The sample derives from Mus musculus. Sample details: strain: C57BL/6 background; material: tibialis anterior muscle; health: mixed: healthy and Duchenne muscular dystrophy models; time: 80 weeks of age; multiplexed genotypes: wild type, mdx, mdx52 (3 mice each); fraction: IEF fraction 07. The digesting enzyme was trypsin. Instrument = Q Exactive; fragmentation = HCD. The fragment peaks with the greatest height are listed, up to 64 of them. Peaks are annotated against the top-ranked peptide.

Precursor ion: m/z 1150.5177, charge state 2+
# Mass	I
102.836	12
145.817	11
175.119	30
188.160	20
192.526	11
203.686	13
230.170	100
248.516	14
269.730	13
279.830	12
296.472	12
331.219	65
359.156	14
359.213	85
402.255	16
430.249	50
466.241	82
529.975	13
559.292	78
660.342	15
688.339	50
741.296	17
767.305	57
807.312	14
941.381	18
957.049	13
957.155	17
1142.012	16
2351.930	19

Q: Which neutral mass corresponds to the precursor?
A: That works out to 2299.021 Da: (m/z − 1.00728) × 2.

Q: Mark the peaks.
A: 175.12 -> y1 +R; 466.24 -> y3 +QY; 741.30 -> y5 +C(cam)D; 941.38 -> y7 +AE; 359.21 -> b1 +(tmt)-E; 430.25 -> b2 +A; 559.29 -> b3 +E; 688.34 -> b4 +E; 331.22 -> a1; 402.26 -> a2; 660.34 -> a4; 1142.01 -> parent-17^2; 359.16 -> ETQ internal; 230.17 -> tag ion

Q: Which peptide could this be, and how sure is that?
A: {"(tmt)-EAEETQNSLQAEC(cam)DQYR": "99%"}